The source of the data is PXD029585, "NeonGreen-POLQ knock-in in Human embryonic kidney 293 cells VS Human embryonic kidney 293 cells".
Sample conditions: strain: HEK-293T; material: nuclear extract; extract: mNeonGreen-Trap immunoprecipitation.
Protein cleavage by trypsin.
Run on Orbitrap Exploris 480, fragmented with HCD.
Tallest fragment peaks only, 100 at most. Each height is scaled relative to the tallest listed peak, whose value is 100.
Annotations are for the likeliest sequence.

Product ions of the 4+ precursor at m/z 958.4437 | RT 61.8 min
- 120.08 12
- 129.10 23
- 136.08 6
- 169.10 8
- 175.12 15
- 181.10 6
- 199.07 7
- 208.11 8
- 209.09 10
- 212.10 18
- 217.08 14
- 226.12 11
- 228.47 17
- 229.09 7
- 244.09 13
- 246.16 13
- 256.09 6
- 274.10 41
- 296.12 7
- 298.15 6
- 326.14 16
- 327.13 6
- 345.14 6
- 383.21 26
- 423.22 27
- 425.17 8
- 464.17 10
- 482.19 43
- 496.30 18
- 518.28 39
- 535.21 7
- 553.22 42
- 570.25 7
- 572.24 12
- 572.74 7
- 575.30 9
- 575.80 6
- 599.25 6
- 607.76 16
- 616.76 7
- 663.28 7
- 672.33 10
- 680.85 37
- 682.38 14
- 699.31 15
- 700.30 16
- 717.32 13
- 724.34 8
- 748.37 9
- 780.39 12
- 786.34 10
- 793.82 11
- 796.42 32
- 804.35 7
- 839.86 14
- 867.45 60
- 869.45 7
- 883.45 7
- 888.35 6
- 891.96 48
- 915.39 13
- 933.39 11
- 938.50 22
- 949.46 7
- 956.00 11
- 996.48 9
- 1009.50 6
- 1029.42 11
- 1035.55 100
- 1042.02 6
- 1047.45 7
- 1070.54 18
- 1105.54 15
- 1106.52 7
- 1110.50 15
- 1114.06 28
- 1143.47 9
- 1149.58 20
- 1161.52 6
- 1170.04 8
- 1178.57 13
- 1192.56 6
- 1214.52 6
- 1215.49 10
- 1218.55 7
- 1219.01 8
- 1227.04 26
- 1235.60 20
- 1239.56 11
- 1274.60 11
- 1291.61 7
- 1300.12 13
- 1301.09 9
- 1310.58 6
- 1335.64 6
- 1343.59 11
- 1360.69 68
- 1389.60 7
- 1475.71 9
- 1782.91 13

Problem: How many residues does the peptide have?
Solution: Its length is 36 residues.

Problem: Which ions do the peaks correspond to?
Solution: 175.12 = y1, 246.16 = y2, 383.21 = y3, 496.30 = y4, 682.38 = y5, 796.42 = y6, 867.45 = y7, 938.50 = y8, 1035.55 = y9, 518.28 = y9²⁺, 1149.58 = y10, 575.30 = y10²⁺, 1360.69 = y12, 680.85 = y12²⁺, 1475.71 = y13, 1782.91 = y16, 891.96 = y16²⁺, 956.00 = y17²⁺, 1042.02 = y19²⁺, 1070.54 = y20²⁺, 1114.06 = y21²⁺, 1178.57 = y22²⁺, 1235.60 = y23²⁺, 1300.12 = y24²⁺, 1335.64 = y25²⁺, 226.12 = b2, 570.25 = b6, 717.32 = b7, 804.35 = b8, 933.39 = b9, 1047.45 = b10, 672.33 = y12-NH3²⁺, 883.45 = y16-NH3²⁺, 1105.54 = y21-NH3²⁺, 1291.61 = y24-NH3²⁺, 208.11 = b2-H2O, 209.09 = b2-NH3, 296.12 = b3-NH3, 425.17 = b4-NH3, 482.19 = b5-NH3, 553.22 = b6-NH3, 699.31 = b7-H2O, 700.30 = b7-NH3, 786.34 = b8-H2O, 915.39 = b9-H2O, 1029.42 = b10-H2O, 1143.47 = b11-H2O, 1214.52 = b12-H2O, 1215.49 = b12-NH3, 1227.04 = b24-H2O²⁺, 1389.60 = b27-H2O²⁺, 169.10 = internal PA, 199.07 = internal SE-H2O, 212.10 = internal PN, 217.08 = internal SE, 229.09 = internal NN, 244.09 = internal EN, 256.09 = internal SEG-H2O, 274.10 = internal SEG, 345.14 = internal SEGA, 423.22 = internal PPID, 120.08 = imm(F)

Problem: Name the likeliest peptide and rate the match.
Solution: QPSEGAFSENNAENESGGDKPPIDPNNPAANWLHAR (confidence 99%)

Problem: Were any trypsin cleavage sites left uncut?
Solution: No, none.

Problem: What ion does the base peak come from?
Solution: m/z 1035.55: y9, the last 9 residues (PAANWLHAR), charge 1+.

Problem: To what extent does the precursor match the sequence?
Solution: Calculated m/z 958.4402 implies an error of +3.7 ppm.